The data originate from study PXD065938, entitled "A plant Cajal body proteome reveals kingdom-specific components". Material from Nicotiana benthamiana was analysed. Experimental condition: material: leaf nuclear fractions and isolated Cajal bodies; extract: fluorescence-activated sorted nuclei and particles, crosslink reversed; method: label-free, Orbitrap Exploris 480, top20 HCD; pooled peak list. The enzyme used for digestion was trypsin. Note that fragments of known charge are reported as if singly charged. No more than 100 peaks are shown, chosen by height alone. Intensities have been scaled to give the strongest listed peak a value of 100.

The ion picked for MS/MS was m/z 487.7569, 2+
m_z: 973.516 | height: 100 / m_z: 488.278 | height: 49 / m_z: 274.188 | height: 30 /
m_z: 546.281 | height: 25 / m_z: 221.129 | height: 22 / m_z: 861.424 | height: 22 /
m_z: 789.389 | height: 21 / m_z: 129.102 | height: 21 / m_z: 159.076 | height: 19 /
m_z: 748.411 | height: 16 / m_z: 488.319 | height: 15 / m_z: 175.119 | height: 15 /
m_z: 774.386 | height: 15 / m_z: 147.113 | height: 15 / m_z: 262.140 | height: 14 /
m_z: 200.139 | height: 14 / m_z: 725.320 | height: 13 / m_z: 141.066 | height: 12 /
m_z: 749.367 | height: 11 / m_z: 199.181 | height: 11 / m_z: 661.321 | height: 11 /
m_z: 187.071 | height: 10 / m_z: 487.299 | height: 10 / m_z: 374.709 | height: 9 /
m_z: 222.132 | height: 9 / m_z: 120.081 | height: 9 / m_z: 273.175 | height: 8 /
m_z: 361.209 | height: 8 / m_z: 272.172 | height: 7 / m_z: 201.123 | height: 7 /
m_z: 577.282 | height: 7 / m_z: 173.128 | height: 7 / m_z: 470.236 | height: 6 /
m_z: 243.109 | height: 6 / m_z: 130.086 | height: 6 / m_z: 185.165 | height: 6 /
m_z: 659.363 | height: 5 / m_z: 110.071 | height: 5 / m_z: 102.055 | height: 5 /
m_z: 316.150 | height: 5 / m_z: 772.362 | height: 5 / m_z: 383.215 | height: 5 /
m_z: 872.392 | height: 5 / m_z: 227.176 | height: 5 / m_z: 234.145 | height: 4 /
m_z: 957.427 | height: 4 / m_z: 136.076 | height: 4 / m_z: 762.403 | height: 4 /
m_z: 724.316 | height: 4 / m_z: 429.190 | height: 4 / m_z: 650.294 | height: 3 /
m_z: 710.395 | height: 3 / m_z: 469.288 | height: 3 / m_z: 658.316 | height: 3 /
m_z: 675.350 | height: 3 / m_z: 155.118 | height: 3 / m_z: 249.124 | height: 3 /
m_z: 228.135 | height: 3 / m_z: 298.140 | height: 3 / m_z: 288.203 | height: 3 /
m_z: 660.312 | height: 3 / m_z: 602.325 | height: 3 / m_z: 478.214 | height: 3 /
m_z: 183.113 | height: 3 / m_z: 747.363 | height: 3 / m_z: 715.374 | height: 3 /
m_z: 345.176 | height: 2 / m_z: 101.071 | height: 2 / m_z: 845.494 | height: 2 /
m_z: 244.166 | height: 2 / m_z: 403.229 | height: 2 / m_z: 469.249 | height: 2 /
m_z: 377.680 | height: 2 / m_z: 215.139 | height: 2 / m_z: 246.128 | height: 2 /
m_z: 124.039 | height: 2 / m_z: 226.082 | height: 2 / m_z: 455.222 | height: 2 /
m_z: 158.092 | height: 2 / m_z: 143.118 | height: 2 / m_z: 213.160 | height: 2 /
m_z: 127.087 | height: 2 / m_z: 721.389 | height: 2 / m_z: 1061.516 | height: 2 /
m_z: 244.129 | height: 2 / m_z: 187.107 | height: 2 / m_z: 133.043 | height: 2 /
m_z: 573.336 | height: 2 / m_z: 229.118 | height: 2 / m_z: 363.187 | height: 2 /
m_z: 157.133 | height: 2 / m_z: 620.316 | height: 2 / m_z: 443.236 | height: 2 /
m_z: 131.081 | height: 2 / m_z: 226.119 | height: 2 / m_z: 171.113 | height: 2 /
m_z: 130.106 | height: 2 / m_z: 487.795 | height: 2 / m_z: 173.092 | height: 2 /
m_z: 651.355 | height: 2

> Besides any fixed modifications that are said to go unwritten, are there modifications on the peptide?
No modification to report.

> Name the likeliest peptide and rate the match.
LSDIYAHR
Assignment confidence: 99%

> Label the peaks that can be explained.
immonium H: 110.071
immonium Y: 136.076
y1-NH3: 158.092
a2: 173.128
y1: 175.119
b2-H2O: 183.113
b2: 201.123
b3-H2O: 298.140
b3: 316.150
y3: 383.215
y4: 546.281
y5: 659.363
y6: 774.386
y7: 861.424

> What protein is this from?
Uncharacterized protein LOC104244735 (LOC104244735, A0A1U7Y5W0, Nicotiana sylvestris), residues 994 to 1001; the same sequence is also encoded elsewhere (other genes: 2).

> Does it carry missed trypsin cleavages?
None.